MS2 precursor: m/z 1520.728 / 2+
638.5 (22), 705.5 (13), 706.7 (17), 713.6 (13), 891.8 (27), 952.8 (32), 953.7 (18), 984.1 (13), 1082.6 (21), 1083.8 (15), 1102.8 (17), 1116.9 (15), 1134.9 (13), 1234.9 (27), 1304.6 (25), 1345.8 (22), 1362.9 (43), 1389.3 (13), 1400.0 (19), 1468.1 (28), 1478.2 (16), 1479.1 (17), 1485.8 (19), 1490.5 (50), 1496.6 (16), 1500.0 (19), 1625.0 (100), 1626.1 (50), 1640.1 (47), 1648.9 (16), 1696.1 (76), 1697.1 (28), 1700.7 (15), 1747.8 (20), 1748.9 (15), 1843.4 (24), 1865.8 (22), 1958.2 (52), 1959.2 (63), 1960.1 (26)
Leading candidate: TVDLNDVNVIDFAFDGADEVDASMNLIK - 90%
Chemical formula: C132H206N32O48S
Calculated monoisotopic mass: 3039.4383 Da
Cleavages seen: 7 of 27
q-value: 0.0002
Residues whose order the peaks leave open: T1-I10, D11-F12, F14-D15, G16-A17, D18-V20, D21-A22, S23-K28
Peak assignments:
- y15, 1625.0
- y16, 1696.1
- y18 M+1, 1959.2
- y18, 1958.2
- y15 M+1, 1626.1
- y13, 1362.9
- b9-H2O, 952.8
- y16 M+1, 1697.1
- y8, 891.8
- y11, 1234.9
- b12 or y13-NH3, 1345.8
- b13-NH3, 1400.0
- y10-NH3, 1102.8
- y6, 705.5

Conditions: Derived from Selaginella moellendorffii. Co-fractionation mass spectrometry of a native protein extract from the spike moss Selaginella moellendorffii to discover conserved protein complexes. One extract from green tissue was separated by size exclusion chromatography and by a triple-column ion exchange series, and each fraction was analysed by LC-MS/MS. Protein digestion was performed with trypsin. The spectra were recorded on Orbitrap Fusion Lumos. Fragment m/z values are accurate only to about 0.5.